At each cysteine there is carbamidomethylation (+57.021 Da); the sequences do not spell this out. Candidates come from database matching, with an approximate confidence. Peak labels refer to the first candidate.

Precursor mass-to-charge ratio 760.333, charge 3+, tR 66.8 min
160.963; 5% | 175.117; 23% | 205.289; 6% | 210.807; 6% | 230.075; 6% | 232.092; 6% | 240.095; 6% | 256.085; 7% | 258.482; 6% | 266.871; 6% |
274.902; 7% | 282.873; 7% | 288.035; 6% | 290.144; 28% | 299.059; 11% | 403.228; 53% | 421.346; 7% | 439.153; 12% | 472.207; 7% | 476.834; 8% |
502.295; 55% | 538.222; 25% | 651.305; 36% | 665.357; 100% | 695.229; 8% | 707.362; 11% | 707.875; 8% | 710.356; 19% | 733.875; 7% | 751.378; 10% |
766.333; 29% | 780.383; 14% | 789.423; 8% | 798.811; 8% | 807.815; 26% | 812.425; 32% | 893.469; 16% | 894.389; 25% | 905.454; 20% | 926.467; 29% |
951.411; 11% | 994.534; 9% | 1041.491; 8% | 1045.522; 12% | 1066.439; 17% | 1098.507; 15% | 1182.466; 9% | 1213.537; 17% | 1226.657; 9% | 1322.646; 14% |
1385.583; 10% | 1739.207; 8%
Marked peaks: y1 = 175.117 | y2 = 290.144 | y3 = 403.228 | y4 = 502.295 | y5 = 665.357 | y6 = 812.425 | y7 = 926.467 | y8 = 1041.491 | y9 = 1098.507 | y10 = 1213.537 | y12 = 1385.583 | b4 = 439.153 | b5 = 538.222 | b6 = 651.305 | b7 = 766.333 | b8 = 894.389 | b9 = 951.411 | b10 = 1066.439 | b15++ = 807.815 | b15-H2O++ = 798.811 | internal DN = 230.075
Best hit: DGEHVIDQGDDGDNFYVIDR [99%]
Modified residues: none; Cleavages seen: 16 of 19; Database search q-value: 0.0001; Precursor neutral mass: 2277.977 Da; Stretches of unproven order: D1-H4

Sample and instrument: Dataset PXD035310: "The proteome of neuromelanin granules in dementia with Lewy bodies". The material is from Homo sapiens. The digesting enzyme was trypsin. Fragment spectra were generated by HCD and measured on Orbitrap Fusion Lumos.